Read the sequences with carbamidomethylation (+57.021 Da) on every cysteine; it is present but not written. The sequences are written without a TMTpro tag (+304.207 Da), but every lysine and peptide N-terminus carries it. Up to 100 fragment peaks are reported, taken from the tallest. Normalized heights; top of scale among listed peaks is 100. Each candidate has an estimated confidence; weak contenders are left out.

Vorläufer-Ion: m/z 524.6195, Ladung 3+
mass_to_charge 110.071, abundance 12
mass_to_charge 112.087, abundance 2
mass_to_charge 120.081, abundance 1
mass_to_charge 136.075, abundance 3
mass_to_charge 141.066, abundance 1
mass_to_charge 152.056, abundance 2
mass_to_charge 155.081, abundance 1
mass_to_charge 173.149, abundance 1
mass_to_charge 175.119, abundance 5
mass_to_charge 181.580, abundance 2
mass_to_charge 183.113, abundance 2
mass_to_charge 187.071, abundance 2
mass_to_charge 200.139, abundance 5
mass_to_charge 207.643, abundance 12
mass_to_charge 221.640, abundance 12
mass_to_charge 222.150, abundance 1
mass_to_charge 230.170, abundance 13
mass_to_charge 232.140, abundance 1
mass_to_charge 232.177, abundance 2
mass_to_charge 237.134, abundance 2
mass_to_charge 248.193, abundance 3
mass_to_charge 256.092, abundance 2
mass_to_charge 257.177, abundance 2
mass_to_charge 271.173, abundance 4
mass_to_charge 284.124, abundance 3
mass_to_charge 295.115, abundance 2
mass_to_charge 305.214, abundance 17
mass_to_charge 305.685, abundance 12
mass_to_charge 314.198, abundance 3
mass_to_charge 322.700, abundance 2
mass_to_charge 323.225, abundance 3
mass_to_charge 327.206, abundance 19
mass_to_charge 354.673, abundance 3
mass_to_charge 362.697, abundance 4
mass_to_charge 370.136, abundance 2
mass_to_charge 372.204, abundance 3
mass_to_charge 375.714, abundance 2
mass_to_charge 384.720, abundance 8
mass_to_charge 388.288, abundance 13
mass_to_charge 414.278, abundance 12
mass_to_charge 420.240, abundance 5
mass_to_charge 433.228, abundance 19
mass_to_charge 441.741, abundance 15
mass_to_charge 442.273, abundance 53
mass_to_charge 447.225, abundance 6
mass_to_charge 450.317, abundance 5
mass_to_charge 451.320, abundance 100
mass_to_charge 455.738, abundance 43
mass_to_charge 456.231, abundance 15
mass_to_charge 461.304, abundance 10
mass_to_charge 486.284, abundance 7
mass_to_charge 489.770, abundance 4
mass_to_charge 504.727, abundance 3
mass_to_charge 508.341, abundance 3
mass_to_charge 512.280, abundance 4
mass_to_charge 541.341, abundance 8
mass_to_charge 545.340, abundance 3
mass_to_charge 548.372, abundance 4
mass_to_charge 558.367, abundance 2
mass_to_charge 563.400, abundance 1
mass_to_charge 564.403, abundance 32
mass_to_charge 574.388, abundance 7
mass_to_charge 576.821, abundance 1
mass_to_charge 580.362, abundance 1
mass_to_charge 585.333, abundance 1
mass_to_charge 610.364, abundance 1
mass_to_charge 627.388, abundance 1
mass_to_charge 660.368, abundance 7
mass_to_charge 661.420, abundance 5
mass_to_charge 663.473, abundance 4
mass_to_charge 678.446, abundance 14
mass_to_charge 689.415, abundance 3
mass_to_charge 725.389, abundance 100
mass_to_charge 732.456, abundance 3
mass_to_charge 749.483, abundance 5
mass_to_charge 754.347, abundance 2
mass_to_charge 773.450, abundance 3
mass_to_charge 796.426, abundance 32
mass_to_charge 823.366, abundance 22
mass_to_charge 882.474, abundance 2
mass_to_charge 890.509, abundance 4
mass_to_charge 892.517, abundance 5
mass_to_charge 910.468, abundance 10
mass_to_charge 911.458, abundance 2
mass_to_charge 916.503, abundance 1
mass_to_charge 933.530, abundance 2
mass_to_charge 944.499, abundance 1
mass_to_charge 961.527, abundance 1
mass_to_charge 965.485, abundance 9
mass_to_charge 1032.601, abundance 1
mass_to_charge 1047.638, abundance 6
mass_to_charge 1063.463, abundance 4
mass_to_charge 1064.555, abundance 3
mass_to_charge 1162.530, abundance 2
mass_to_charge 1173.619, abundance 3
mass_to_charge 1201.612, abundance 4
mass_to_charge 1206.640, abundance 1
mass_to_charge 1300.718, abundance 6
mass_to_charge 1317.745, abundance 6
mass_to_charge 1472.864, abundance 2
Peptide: HVS(ph)DANIK, probability 99%
Error: +0.1 ppm
Backbone bonds with an ion: 7 of 7
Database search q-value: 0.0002
Order taken from the database: none
Peak annotations:
ion	m/z
y1	451.32
y2	564.40
y3	678.45
y4	749.48
b1	442.27
b1++	221.64
b2	541.34
b2++	271.17
b3++	354.67
b4	823.37
b6++	504.73
y3-NH3	661.42
y4-NH3	732.46
y6-H3PO4	933.53
y7-H3PO4	1032.60
b3-H3PO4	610.36
b3-H3PO4++	305.69
b4-H3PO4	725.39
b5-H3PO4	796.43
b6-H3PO4	910.47
b6-H3PO4++	455.74
b7-H3PO4++	512.28
a1	414.28
internal-DA	187.07
immonium H	110.07
intact tag	305.21

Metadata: The sample was prepared from Mus musculus. Sample details: material: chondrocytes; extract: phosphopeptide enriched (Fe-NTA); fraction: 08. The proteins had been digested by trypsin. The instrument used was Orbitrap Fusion Lumos.